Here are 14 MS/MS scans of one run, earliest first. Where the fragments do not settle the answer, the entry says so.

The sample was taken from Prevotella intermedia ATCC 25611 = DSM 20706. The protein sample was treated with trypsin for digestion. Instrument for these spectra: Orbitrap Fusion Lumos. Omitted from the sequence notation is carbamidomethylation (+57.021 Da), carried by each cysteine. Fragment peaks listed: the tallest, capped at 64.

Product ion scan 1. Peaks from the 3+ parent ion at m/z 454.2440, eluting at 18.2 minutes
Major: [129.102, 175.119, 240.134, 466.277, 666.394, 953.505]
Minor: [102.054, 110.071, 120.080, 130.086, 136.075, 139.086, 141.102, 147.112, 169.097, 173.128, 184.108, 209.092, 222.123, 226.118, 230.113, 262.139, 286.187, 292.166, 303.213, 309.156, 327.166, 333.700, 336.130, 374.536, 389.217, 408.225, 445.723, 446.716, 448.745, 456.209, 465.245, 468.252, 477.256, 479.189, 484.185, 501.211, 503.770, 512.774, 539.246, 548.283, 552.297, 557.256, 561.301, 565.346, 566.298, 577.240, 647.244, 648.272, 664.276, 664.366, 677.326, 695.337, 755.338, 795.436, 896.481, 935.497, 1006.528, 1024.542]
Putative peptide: [Glu->pyro-Glu]-EKPAGTETVYKR
Probability: 75%
Close rivals: none close
Fragment matches:
* 466.277 = y3
* 240.134 = b2
* 175.119 = y1
* 666.394 = y5
* 953.505 = y8
* 1024.542 = y9
* 136.075 = Y immonium
* 561.301 = y10^2+
* 565.346 = y4
* 795.436 = y6
* 552.297 = y10-18^2+
* 226.118 = int PAG
* 169.097 = b3^2+
* 512.774 = y9^2+
* 374.536 = y10^3+
* 303.213 = y2
* 477.256 = y8^2+
* 222.123 = b2-18
* 935.497 = y8-18
* 468.252 = y8-18^2+
* 102.054 = E immonium
* 503.770 = y9-18^2+
* 327.166 = int PAGT
* 333.700 = y5^2+
* 548.283 = b6-18
* 1006.528 = y9-18
* 456.209 = int PAGTE
* 677.326 = b7-18
* 695.337 = b7
* 896.481 = y7
* 566.298 = b6
* 465.245 = b5
* 230.113 = int AGT
* 557.256 = int PAGTET
* 408.225 = b4
* 448.745 = y7^2+
* 292.166 = int YK
* 286.187 = y2-17
* 389.217 = y6-18^2+

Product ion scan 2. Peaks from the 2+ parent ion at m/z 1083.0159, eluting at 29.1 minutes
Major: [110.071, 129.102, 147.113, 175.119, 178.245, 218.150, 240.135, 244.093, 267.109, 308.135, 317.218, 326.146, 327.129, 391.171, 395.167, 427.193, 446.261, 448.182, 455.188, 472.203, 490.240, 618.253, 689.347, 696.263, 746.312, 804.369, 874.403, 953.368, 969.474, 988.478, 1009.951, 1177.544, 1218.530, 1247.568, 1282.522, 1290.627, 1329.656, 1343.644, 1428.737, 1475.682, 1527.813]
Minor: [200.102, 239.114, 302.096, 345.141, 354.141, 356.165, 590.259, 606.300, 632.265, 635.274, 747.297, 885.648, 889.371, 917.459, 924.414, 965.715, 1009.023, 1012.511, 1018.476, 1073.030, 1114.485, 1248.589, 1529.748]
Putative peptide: TSHEYQKIEMIDQDEVAK picked at isotope +1
Probability: 99%
Close rivals: none close
Chemical formula: C92H146N24O34S
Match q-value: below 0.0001
Fragment matches:
* 455.188 = b4
* 110.071 = H immonium
* 326.146 = b3
* 129.102 = y1-18
* 746.312 = b6
* 618.253 = b5
* 969.474 = b8-18
* 1177.544 = y10
* 1247.568 = b10
* 218.150 = y2
* 874.403 = b7
* 308.135 = b3-18
* 689.347 = y6
* 446.261 = y4
* 267.109 = int HE
* 804.369 = y7
* 317.218 = y3
* 427.193 = a4
* 1475.682 = b12
* 244.093 = int DQ
* 147.113 = y1
* 988.478 = y16^2+
* 472.203 = int IDQD
* 1290.627 = y11
* 590.259 = a5
* 917.459 = y8
* 924.414 = b15^2+
* 239.114 = int HE-28
* 354.141 = int SHE
* 1529.748 = y13-17

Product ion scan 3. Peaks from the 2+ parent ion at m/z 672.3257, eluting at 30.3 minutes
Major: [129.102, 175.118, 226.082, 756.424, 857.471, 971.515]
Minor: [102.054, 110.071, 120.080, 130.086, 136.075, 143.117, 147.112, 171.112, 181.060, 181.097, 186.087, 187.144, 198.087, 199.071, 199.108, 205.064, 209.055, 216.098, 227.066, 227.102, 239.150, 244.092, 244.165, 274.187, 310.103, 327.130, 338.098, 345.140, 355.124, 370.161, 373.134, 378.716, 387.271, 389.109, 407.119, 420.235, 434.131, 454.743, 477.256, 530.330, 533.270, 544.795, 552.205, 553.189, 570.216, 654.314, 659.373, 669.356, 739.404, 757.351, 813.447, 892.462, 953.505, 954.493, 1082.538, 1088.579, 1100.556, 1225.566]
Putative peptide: ENENTPEE[Methyl]LVR
Probability: 85%
Close rivals: none close
Chemical formula: C55H90N16O23
Precursor error: +0.3 ppm
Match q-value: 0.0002
Fragment matches:
* 756.424 = y6
* 971.515 = y8
* 857.471 = y7
* 226.082 = b2-18
* 175.118 = y1
* 244.092 = b2
* 530.330 = y4
* 1100.556 = y9
* 102.054 = a1
* 216.098 = a2
* 387.271 = y3
* 954.493 = y8-17
* 659.373 = y5
* 378.716 = y6^2+
* 274.187 = y2
* 570.216 = b5-18
* 355.124 = b3-18
* 953.505 = y8-18
* 370.161 = int PEE[Methyl]
* 171.112 = int TP-28
* 199.108 = int TP
* 1082.538 = y9-18
* 227.066 = b2-17
* 477.256 = y8-18^2+
* 227.102 = int PE
* 181.097 = int TP-18
* 739.404 = y6-17
* 373.134 = b3
* 345.140 = a3
* 420.235 = y7-18^2+

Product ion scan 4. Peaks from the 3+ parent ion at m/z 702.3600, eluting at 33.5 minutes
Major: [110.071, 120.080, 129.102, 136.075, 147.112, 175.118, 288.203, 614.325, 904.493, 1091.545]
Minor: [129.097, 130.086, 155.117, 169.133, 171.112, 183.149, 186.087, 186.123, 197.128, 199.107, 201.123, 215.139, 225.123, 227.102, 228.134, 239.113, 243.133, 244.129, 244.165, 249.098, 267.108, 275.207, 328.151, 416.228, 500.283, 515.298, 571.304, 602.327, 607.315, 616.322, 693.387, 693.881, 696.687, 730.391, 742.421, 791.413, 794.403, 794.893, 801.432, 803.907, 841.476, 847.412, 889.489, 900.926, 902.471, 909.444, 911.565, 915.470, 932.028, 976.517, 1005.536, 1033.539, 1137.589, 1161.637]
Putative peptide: no confident match

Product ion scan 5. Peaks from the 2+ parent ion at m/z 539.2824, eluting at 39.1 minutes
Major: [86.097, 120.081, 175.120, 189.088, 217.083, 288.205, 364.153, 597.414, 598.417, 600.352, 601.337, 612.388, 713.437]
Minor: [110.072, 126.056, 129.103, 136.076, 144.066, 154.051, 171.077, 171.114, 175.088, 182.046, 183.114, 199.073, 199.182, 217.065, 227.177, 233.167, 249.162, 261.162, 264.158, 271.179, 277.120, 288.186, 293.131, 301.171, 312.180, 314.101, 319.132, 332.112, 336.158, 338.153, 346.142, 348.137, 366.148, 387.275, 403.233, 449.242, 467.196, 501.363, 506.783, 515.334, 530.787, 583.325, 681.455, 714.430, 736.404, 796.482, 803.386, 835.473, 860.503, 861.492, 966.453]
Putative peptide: SEFIPTN[Deamidated]LR
Probability: 99%
Close rivals: none close
Chemical formula: C48H76N12O16
Precursor error: +0.0 ppm
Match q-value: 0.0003
Fragment matches:
* 217.083 = b2
* 601.337 = y5
* 288.205 = y2
* 364.153 = b3
* 120.081 = F immonium
* 189.088 = a2
* 175.120 = y1
* 86.097 = L/I immonium
* 861.492 = y7
* 233.167 = int FI-28
* 403.233 = y3
* 301.171 = y5^2+
* 336.158 = a3
* 199.073 = b2-18
* 583.325 = y5-18
* 346.142 = b3-18
* 271.179 = y2-17
* 277.120 = int EF
* 261.162 = int FI

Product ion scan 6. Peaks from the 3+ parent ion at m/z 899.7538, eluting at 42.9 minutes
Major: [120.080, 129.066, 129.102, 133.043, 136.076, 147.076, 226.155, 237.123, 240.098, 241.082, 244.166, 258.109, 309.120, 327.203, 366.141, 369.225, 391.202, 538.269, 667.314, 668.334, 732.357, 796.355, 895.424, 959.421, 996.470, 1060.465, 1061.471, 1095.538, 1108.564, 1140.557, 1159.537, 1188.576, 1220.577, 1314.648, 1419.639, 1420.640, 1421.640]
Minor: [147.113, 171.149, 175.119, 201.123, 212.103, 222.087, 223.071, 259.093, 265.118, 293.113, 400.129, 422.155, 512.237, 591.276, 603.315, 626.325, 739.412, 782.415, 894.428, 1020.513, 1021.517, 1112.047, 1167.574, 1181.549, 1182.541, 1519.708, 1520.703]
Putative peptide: EQCGPALRP[Oxidation]IEGDVVTYEEFM[Oxidation]PK
Probability: 60%
Close rivals: EQCGP[Oxidation]ALRPIEGDVVTYEEFM[Oxidation]PK, 5%
The doubt is over which residue is modified.
Fragment matches (first sequence):
* 244.166 = y2
* 240.098 = b2-18
* 136.076 = Y immonium
* 1421.640 = b13-18
* 1188.576 = y21-64^2+
* 1061.471 = y8 iso1
* 1060.465 = y8
* 996.470 = y8-64
* 258.109 = b2
* 237.123 = int TY-28
* 133.043 = C(cam) immonium
* 959.421 = y7
* 327.203 = y3-64
* 796.355 = y6
* 129.102 = y1-18
* 1220.577 = y21^2+
* 895.424 = b8-17
* 391.202 = y3
* 241.082 = b2-17
* 1108.564 = y20-64^2+
* 1159.537 = y9
* 667.314 = y5
* 732.357 = y6-64
* 1140.557 = y20^2+
* 120.080 = F immonium
* 538.269 = y4
* 1095.538 = y9-64
* 226.155 = y2-18
* 201.123 = int VT
* 147.113 = y1
* 400.129 = b3-18
* 265.118 = int TY
* 603.315 = y5-64
* 293.113 = int YE
* 1520.703 = b14-18
* 259.093 = int EE
* 422.155 = int YEE
* 1112.047 = y19^2+
* 894.428 = b8-18

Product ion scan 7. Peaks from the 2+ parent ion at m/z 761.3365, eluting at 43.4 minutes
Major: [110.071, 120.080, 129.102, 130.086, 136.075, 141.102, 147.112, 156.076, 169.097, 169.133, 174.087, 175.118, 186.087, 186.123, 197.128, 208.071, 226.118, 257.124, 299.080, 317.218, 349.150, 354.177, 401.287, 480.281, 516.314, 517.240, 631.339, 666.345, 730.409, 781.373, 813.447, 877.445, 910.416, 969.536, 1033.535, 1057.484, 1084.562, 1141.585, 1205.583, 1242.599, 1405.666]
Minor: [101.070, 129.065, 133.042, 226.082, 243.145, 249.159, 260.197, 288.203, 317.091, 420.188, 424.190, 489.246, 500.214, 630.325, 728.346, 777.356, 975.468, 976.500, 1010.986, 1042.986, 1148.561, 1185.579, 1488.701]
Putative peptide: [Acetyl]-NCGDGVM[Oxidation]VDDIIR
Probability: 90%
Close rivals: none close
Chemical formula: C60H100N18O24S2
Precursor error: -1.0 ppm
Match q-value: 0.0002
Fragment matches:
* 877.445 = y7
* 813.447 = y7-64
* 1141.585 = y11-64
* 969.536 = y9-64
* 730.409 = y6
* 631.339 = y5
* 1205.583 = y11
* 299.080 = b2-18
* 516.314 = y4
* 175.118 = y1
* 1033.535 = y9
* 401.287 = y3
* 1084.562 = y10-64
* 288.203 = y2
* 129.065 = a1
* 317.091 = b2
* 1148.561 = y10
* 133.042 = C(cam) immonium

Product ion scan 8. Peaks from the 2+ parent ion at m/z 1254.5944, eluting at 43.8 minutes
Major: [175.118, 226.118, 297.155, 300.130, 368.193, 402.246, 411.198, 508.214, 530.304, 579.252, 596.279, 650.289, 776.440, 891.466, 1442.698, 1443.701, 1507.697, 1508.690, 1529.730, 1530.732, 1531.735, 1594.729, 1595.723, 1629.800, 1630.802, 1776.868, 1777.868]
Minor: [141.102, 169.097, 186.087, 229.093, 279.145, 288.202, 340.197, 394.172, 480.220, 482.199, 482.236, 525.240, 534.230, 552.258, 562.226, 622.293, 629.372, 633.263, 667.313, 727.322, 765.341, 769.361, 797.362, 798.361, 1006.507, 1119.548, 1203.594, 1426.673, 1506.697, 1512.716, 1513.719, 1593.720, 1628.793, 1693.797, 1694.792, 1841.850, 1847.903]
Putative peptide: APQANNAFVSLEM[Oxidation]NNDFVQNLR
Probability: 75%
Close rivals: none close
Fragment matches:
* 776.440 = y6
* 297.155 = b3
* 579.252 = b6-17
* 411.198 = int PQAN
* 596.279 = b6
* 175.118 = y1
* 368.193 = b4
* 530.304 = y4
* 891.466 = y7
* 650.289 = b7-17
* 402.246 = y3
* 300.130 = int ANN
* 279.145 = b3-18
* 629.372 = y5
* 169.097 = b2
* 482.236 = b5
* 288.202 = y2
* 141.102 = a2
* 1119.548 = y9
* 667.313 = b7
* 525.240 = int PQANN
* 797.362 = b8-17
* 340.197 = a4

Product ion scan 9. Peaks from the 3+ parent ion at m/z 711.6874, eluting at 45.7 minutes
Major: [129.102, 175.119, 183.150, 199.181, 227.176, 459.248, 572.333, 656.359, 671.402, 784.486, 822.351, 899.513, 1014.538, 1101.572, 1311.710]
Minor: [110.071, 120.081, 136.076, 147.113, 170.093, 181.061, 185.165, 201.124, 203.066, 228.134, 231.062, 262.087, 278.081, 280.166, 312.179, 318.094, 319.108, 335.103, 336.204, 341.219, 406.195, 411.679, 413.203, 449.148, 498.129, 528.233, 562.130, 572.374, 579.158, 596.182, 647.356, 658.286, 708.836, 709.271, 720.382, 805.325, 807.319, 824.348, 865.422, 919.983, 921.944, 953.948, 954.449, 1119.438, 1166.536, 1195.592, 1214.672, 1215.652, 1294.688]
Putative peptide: LLNM[Dioxidation]GNM[Oxidation]PLSDDLVIFHR
Probability: 85%
Close rivals: none close
Chemical formula: C92H149N25O29S2
Precursor error: +0.4 ppm
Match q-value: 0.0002
Fragment matches:
* 1101.572 = y9
* 572.333 = y4
* 199.181 = a2
* 459.248 = y3
* 1311.710 = y11
* 671.402 = y5
* 175.119 = y1
* 784.486 = y6
* 1014.538 = y8
* 227.176 = b2
* 899.513 = y7
* 822.351 = b7
* 656.359 = y11^2+
* 921.944 = y16-64^2+
* 528.233 = int PLSDD
* 312.179 = y2
* 110.071 = H immonium
* 805.325 = b7-17
* 341.219 = b3
* 120.081 = F immonium
* 318.094 = int SDD
* 262.087 = int NM[Oxidation]
* 201.124 = int LS
* 335.103 = int NM[Dioxidation]G
* 278.081 = int NM[Dioxidation]
* 954.449 = y16^2+ iso1
* 336.204 = y5^2+
* 658.286 = b6-17
* 1294.688 = y11-17
* 413.203 = int PLSD
* 319.108 = int GNM[Oxidation]
* 203.066 = int SD
* 228.134 = int LN
* 953.948 = y16^2+
* 449.148 = int NM[Dioxidation]GN
* 647.356 = y11-18^2+
* 231.062 = int DD

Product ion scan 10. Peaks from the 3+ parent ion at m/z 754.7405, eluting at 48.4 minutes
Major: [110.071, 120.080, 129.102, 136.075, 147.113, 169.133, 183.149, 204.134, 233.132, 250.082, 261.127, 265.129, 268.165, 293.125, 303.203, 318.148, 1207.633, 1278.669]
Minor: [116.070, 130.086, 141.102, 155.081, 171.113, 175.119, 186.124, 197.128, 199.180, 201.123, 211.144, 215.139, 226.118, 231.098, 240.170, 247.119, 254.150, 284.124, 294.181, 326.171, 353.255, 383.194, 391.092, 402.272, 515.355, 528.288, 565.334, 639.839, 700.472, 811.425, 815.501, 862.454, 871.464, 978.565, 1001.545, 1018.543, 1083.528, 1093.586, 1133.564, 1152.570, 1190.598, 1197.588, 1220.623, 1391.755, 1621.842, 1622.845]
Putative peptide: M[Oxidation]IGPIISE[Methyl]LANDYDGKIVVGK
Probability: 90%
Close rivals: none close
Chemical formula: C101H168N24O32S
Precursor error: +0.9 ppm
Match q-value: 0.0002
Fragment matches:
* 233.132 = a2
* 129.102 = y1-18
* 136.075 = Y immonium
* 261.127 = b2
* 204.134 = y2
* 147.113 = y1
* 1278.669 = y12
* 268.165 = int IGP
* 318.148 = b3
* 303.203 = y3
* 1207.633 = y11
* 183.149 = int PI-28
* 815.501 = y8
* 211.144 = int PI
* 130.086 = y1-17
* 1190.598 = y11-17
* 1001.545 = y19^2+
* 402.272 = y4
* 978.565 = y9
* 197.128 = b2-64
* 515.355 = y5
* 700.472 = y7
* 155.081 = int GP
* 1093.586 = y10
* 811.425 = y15^2+
* 1622.845 = y15 iso1
* 254.150 = b3-64
* 1391.755 = y13
* 528.288 = b5
* 186.124 = y2-18
* 231.098 = int SE[Methyl]
* 171.113 = int IG
* 639.839 = y12^2+
* 1621.842 = y15
* 871.464 = b8
* 201.123 = int IS

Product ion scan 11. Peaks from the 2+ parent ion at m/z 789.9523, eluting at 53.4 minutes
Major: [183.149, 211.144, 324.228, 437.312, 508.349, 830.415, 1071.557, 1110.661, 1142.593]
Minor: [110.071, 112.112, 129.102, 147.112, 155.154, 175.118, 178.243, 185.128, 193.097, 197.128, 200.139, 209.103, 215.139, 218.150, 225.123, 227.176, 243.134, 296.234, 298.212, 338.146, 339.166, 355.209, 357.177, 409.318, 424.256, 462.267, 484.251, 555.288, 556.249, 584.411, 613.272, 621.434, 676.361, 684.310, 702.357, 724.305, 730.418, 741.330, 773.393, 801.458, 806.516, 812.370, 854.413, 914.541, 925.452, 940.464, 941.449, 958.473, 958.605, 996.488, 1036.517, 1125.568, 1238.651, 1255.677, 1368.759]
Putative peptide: [Delta:H(2)C(2)]-IAILALQGAFAEHAK
Probability: 90%
Close rivals: none close
Precursor error: -1.8 ppm
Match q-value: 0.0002
Fragment matches:
* 211.144 = b2
* 324.228 = b3
* 437.312 = b4
* 508.349 = b5
* 830.415 = y8
* 1142.593 = y11
* 1071.557 = y10
* 183.149 = a2
* 355.209 = y3
* 941.449 = y9-17
* 1255.677 = y12
* 958.473 = y9
* 1368.759 = y13
* 555.288 = y5
* 702.357 = y6
* 773.393 = y7
* 409.318 = a4
* 298.212 = int AIL
* 484.251 = y4
* 209.103 = int HA
* 112.112 = a1
* 940.464 = y9-18
* 200.139 = y2-18
* 296.234 = a3
* 227.176 = int IL
* 185.128 = int AI
* 129.102 = y1-18
* 621.434 = b6
* 1125.568 = y11-17
* 218.150 = y2
* 147.112 = y1
* 806.516 = b8
* 338.146 = int AEH
* 110.071 = H immonium
* 1238.651 = y12-17

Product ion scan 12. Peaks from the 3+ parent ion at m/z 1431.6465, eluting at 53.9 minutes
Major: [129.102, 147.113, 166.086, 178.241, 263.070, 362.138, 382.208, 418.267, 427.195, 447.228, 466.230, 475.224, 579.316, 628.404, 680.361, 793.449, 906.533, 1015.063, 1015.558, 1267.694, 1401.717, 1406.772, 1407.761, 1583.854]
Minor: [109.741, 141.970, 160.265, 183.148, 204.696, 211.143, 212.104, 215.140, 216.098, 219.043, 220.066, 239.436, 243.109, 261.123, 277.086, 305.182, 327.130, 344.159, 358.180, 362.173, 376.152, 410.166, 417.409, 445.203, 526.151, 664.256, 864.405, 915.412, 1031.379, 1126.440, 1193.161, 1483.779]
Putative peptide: TNQTMMQDDFTNAQM[Oxidation]TGFDQPFKDNTPYTIITIGFDK picked at isotope +2
Probability: 25%
Close rivals: TNQTMM[Oxidation]QDDFTNAQMTGFDQPFKDNTPYTIITIGFDK picked at isotope +2, 25%; TNQTM[Oxidation]MQDDFTNAQMTGFDQPFKDN[Deamidated]TPYTIITIGFDK picked at isotope +1, 20%; TNQTM[Oxidation]MQDDFTNAQMTGFDQPFKDNTPYTIITIGFDK picked at isotope +2, 5%
Fragment matches (first sequence):
* 466.230 = y4
* 680.361 = y6
* 793.449 = y7
* 579.316 = y5
* 1267.694 = y11
* 427.195 = b4-18
* 906.533 = y8
* 147.113 = y1
* 129.102 = y1-18
* 445.203 = b4
* 344.159 = b3
* 362.173 = int TPY
* 216.098 = b2
* 327.130 = b3-17

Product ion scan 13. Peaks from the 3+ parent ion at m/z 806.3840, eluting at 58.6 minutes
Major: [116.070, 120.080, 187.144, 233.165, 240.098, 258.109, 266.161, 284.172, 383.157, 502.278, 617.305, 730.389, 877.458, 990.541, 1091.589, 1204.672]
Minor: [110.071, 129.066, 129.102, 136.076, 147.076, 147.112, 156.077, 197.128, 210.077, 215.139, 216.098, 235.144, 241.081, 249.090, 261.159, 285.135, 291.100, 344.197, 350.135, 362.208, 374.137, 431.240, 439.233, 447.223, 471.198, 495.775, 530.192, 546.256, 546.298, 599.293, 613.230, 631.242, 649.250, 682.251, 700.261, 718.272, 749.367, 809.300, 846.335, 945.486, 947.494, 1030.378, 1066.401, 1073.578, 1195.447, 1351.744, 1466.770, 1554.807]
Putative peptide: EQE[Methyl]M[Oxidation]TSQSDFITLFIDAFHK
Probability: 90%
Close rivals: none close
Chemical formula: C108H161N25O36S
Precursor error: +1.9 ppm
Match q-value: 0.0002
Fragment matches:
* 877.458 = y7
* 1091.589 = y9
* 120.080 = F immonium
* 730.389 = y6
* 383.157 = b3-18
* 990.541 = y8
* 284.172 = y2
* 617.305 = y5
* 502.278 = y4
* 1204.672 = y10
* 240.098 = b2-18
* 266.161 = y2-18
* 258.109 = b2
* 187.144 = int IT-28
* 233.165 = int FI-28
* 631.242 = b5-18
* 530.192 = b4-18
* 1066.401 = b9
* 110.071 = H immonium
* 431.240 = y3
* 129.102 = y1-18
* 215.139 = int IT
* 216.098 = int SQ
* 249.090 = int M[Oxidation]T
* 495.775 = y8^2+
* 649.250 = b5
* 447.223 = int FIDA
* 1351.744 = y11
* 285.135 = int FH
* 147.112 = y1
* 362.208 = int FIT
* 1466.770 = y12
* 439.233 = y7^2+
* 261.159 = int FI
* 241.081 = b2-17
* 599.293 = y5-18
* 344.197 = int FIT-18
* 471.198 = int DAFH
* 350.135 = int SDF
* 1073.578 = y9-18
* 546.298 = y9^2+
* 197.128 = int IT-18
* 846.335 = b7-18
* 718.272 = b6-18
* 291.100 = int E[Methyl]M[Oxidation]

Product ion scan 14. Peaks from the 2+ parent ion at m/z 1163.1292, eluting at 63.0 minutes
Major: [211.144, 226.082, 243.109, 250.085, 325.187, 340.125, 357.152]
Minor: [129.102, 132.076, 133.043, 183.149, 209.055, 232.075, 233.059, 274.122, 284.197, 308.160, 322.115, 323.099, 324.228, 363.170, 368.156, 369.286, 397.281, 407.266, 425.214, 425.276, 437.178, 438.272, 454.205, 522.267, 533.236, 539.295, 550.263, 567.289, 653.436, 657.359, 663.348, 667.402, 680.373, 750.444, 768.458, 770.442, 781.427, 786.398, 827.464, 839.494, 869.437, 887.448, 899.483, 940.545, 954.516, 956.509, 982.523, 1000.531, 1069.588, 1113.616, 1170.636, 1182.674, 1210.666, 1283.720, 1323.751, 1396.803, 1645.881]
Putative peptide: NQNPIITLETADKQLLGLICA
Probability: 90%
Close rivals: none close
Chemical formula: C101H173N27O33S
Precursor error: +1.2 ppm
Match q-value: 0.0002
Fragment matches:
* 243.109 = b2
* 250.085 = y2
* 357.152 = b3
* 226.082 = b2-17
* 325.187 = int NPI
* 211.144 = int PI
* 340.125 = b3-17
* 567.289 = b5
* 363.170 = y3
* 274.122 = int IC
* 550.263 = b5-17
* 284.197 = int LLG
* 454.205 = b4
* 232.075 = y2-18
* 663.348 = b6-17
* 680.373 = b6
* 437.178 = b4-17
* 324.228 = int PII
* 183.149 = int PI-28
* 1645.881 = y15
* 438.272 = int NPII
* 397.281 = int LLGL
* 425.276 = int PIIT
* 133.043 = C(cam) immonium
* 667.402 = int PIITLE
* 539.295 = a5
* 781.427 = b7